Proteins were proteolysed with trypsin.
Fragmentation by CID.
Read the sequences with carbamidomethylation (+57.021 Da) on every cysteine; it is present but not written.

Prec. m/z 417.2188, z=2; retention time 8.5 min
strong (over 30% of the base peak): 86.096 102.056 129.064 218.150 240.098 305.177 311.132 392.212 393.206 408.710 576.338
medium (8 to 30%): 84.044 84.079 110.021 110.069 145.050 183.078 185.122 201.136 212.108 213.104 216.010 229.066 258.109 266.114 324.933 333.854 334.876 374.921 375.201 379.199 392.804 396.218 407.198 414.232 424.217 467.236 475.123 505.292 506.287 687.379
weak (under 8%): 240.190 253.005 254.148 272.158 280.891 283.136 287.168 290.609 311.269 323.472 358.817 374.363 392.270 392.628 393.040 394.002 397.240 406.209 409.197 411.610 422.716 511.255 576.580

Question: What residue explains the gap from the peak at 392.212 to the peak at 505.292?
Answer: Measured gap 113.080 versus residue mass 113.084: a match to leucine or isoleucine (L/I).

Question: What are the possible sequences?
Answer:
* EQALSSAK (fairly high)

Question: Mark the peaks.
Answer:
218.150 → y2
305.177 → y3
392.212 → y4
505.292 → y5
576.338 → y6
258.109 → b2
287.168 → y3-H2O
687.379 → y7-NH3
240.098 → b2-H2O
311.132 → b3-H2O
424.217 → b4-H2O
511.255 → b5-H2O
102.056 → a1
408.710 → precursor-NH3^2+
254.148 → internal ALS-H2O
272.158 → internal ALS
84.044 → imm(E-H2O)
84.079 → imm(K-NH3)
86.096 → imm(L/I)

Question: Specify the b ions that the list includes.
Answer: b2.

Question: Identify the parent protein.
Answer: A-type ATP synthase subunit E (atpE, I3R1C8), residues 60 to 67.